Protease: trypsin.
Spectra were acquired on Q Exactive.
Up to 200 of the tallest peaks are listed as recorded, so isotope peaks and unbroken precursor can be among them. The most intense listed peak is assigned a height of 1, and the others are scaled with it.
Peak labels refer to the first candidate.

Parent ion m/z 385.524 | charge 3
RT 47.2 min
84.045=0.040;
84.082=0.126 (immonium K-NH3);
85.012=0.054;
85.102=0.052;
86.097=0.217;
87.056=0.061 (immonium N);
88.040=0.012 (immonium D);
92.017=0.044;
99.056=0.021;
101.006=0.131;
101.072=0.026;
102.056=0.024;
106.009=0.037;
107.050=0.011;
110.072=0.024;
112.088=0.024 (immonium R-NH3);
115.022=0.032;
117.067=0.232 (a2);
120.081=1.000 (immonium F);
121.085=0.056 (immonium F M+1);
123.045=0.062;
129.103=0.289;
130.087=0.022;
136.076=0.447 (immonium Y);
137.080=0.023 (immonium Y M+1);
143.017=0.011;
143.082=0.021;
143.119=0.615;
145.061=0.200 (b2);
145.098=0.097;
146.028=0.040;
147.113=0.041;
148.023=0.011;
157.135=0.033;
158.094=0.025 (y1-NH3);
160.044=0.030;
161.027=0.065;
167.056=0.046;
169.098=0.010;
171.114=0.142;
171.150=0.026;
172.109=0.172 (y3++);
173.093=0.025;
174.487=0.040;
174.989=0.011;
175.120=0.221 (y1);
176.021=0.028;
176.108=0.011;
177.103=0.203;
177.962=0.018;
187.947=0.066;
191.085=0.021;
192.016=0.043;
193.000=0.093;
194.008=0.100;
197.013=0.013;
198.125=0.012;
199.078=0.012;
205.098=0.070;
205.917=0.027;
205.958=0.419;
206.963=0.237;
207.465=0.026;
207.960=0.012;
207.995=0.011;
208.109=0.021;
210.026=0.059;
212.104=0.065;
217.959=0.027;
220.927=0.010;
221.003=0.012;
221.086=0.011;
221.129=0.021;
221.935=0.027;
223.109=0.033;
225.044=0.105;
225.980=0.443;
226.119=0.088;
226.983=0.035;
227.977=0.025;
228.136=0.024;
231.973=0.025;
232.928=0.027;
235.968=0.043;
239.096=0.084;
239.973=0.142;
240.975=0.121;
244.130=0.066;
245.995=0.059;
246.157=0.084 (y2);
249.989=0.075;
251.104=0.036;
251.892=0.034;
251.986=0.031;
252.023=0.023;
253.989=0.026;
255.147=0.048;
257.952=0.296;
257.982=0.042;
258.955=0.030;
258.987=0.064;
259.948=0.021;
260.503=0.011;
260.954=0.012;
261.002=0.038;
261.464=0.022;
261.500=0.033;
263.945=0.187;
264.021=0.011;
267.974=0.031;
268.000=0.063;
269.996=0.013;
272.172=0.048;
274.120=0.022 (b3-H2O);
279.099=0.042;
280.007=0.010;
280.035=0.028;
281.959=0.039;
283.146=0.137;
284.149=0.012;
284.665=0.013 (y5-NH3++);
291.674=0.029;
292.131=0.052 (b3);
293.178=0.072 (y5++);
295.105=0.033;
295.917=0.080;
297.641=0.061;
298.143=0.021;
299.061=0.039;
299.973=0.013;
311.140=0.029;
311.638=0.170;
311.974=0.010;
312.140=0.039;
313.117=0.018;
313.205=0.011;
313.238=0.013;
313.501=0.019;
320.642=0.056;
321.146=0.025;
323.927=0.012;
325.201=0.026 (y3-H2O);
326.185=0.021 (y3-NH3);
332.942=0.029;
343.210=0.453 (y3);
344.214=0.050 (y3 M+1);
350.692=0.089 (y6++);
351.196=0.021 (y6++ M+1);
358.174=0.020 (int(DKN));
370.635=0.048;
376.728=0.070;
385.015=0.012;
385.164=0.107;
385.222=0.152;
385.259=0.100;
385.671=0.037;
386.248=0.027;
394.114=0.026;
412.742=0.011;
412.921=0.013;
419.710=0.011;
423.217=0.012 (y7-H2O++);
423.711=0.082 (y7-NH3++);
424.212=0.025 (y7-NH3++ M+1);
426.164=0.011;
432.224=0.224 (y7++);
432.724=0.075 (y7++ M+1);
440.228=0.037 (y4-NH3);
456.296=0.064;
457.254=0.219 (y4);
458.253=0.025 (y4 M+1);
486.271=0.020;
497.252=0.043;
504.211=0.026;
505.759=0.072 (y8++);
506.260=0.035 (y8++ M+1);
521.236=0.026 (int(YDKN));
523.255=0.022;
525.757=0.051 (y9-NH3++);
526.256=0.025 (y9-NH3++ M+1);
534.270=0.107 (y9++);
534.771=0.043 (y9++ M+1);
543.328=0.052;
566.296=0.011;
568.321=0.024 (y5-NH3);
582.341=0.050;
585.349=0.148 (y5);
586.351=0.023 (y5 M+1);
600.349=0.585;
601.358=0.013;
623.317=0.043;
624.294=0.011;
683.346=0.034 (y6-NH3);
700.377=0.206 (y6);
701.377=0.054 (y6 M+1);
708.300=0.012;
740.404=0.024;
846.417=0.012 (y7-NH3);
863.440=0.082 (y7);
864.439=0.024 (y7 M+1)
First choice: SGFYDKNPAR
Probability: 99%
Molecular formula: C51H75N15O16
Intensity explained: 36%
Bond coverage: 9 of 9
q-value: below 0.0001
Measured neutral mass: 1153.550 Da